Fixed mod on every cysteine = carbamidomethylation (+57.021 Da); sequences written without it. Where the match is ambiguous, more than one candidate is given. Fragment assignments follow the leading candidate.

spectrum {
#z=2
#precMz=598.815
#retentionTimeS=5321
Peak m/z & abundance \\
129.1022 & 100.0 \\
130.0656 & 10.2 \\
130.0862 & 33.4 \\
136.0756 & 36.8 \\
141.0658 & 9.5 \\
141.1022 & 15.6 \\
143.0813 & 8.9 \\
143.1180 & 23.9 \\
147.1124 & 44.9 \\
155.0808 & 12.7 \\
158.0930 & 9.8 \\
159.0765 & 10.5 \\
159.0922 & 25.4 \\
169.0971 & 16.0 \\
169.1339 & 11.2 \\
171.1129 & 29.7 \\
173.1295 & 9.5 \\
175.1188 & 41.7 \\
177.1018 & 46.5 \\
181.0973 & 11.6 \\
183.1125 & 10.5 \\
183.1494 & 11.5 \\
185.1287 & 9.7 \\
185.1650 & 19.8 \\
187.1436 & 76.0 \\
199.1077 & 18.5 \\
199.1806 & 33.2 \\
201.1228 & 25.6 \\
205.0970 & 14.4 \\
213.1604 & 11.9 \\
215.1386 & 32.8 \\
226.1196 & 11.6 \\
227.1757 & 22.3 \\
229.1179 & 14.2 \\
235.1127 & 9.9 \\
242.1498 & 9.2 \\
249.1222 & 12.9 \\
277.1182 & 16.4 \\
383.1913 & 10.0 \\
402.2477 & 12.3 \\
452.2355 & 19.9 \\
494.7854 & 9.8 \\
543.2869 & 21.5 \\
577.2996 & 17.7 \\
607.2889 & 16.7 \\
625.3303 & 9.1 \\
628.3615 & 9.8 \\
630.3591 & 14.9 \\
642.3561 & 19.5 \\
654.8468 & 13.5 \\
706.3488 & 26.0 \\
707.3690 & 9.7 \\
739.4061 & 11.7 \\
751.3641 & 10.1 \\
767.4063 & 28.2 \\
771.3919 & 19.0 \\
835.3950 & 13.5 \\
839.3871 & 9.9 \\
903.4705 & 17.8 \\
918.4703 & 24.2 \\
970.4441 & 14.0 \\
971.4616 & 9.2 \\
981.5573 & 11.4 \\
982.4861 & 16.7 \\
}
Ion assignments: 129.1022 -> y1-H2O; 130.0862 -> y1-NH3; 136.0756 -> Imm-Y; 147.1124 -> y1; 199.1806 -> a2; 227.1757 -> b2; 625.3303 -> y5; 970.4441 -> y8
Leading candidate: ILMVDYSDLK
How sure: probable
Modified residues: none; Formula: C54H89N11O17S; Explained intensity: 23%; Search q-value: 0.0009; Taxon: Cupriavidus metallidurans; Neutral mass: 1195.615 Da; Order not shown by the fragments: M3-D5, Y6-L9

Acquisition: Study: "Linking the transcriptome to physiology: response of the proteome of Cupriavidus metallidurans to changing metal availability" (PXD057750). Material from Cupriavidus metallidurans CH34 was analysed. Peptides were produced with trypsin as the protease. Instrument: Orbitrap Exploris 480, HCD.